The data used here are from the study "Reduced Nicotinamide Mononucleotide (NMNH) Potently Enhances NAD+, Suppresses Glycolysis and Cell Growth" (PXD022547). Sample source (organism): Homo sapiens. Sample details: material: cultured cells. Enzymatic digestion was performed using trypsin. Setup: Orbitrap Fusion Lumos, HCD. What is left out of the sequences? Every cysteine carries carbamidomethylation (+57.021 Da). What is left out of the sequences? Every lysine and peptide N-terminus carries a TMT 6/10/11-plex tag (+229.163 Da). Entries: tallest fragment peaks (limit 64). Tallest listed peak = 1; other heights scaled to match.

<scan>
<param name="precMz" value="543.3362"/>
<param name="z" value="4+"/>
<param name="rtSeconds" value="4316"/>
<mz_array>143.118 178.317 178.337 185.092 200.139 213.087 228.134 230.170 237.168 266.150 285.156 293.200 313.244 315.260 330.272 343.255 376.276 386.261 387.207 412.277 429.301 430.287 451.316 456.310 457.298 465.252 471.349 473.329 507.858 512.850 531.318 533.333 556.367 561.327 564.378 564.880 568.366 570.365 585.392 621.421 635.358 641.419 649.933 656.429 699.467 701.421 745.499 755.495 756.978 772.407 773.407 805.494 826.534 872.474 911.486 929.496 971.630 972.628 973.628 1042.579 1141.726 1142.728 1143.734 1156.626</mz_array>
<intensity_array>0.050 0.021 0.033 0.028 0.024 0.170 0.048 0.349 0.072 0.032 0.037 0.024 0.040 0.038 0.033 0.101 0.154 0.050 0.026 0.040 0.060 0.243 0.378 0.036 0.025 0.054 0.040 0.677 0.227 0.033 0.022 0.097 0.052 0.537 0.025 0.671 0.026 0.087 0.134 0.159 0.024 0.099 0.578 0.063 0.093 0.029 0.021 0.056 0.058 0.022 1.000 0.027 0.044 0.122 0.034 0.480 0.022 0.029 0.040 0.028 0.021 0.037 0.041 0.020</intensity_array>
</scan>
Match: ISMPDVGLNLKAPK (confidence 0.99)
PTMs: only the fixed ones | Elemental formula: C90[13C]12H175N20[15N]3O25S | Monoisotopic mass: 2169.3164 Da | Species: Homo sapiens | Precursor neutral mass: 2169.316 Da | Order taken from the database: K11-A12
Explained peaks: 376.28 = y1; 473.33 = y2; 237.17 = y2^2; 451.32 = y4^2; 507.86 = y5^2; 564.88 = y6^2; 621.42 = y7^2; 649.93 = y8^2; 699.47 = y9^2; 756.98 = y10^2; 343.26 = b1; 430.29 = b2; 561.33 = b3; 773.41 = b5; 872.47 = b6; 929.50 = b7; 1042.58 = b8; 1156.63 = b9; 556.37 = y6-NH3^2; 641.42 = y8-NH3^2; 412.28 = b2-H2O; 911.49 = b7-H2O; 315.26 = a1; 533.33 = a3; 185.09 = int. PD-CO; 200.14 = int. LN-CO; 213.09 = int. PD; 228.13 = int. LN; 285.16 = int. GLN; 429.30 = int. KA; 471.35 = int. LK; 585.39 = int. NLK; 656.43 = int. NLKA; 230.17 = tag ion